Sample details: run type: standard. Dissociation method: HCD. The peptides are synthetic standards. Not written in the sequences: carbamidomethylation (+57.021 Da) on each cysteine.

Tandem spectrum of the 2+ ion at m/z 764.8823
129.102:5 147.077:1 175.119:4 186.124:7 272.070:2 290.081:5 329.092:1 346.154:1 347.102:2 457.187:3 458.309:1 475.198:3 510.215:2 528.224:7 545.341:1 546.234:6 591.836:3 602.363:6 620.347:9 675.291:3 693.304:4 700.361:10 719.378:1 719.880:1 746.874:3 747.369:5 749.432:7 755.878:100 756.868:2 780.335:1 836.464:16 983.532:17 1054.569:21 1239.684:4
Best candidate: ECGKAFSFGSGLIR
Confidence: confident, 99%
Mods: only the fixed ones
Theoretical neutral mass: 1527.7504 Da
Precursor mass error: -0.2 ppm
Matched intensity: 93%
Cleavages seen: 11 of 13
Observed mass: 1527.750 Da
Residues whose order the peaks leave open: G11-I13
Peak labels: y(1) at 175.119 | y(4) at 458.309 | y(5) at 545.341 | y(6) at 602.363 | y(7) at 749.432 | y(8) at 836.464 | y(9) at 983.532 | y(10) at 1054.569 | y(11)^2+ at 591.836 | y(12) at 1239.684 | y(12)^2+ at 620.347 | y(13)^2+ at 700.361 | b(2) at 290.081 | b(3) at 347.102 | b(4) at 475.198 | b(5) at 546.234 | b(6) at 693.304 | b(7) at 780.335 | b(2)-18 at 272.070 | b(3)-18 at 329.092 | b(4)-18 at 457.187 | b(5)-18 at 528.224 | b(6)-18 at 675.291 | precursor-18^2+ at 755.878 | int. GK at 186.124 | int. CGK at 346.154